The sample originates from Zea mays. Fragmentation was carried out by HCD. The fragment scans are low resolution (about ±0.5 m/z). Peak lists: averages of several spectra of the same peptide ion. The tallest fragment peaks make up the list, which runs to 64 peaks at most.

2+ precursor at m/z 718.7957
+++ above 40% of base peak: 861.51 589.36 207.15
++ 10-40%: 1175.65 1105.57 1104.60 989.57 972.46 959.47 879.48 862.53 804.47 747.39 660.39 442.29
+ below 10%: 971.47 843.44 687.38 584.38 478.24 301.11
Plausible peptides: {"YADQGGSAFS[+79.9663]PTR": "fairly high", "YADQGGSAFSPT[+79.9663]R": "very low"}
The peaks do not settle the modification site.
Modified residues: phosphorylation on S10
Share of listed intensity explained: 90%
Backbone bonds with an ion: 2 of 12
Order taken from the database: Y1-Q4, G5-A8, F9-R13
Peak assignments, taking the likeliest candidate: 207.15 a2, 442.29 y4-H3PO4, 478.24 b4, 589.36 y5-H3PO4, 660.39 y6-H3PO4, 687.38 y5, 747.39 y7-H3PO4, 804.47 y8-H3PO4, 861.51 y9-H3PO4, 862.53 y9-H3PO4 M+1, 879.48 b9-H2O, 959.47 y9, 989.57 y10-H3PO4, 1104.60 y11-H3PO4, 1105.57 y11-H3PO4 M+1, 1175.65 y12-H3PO4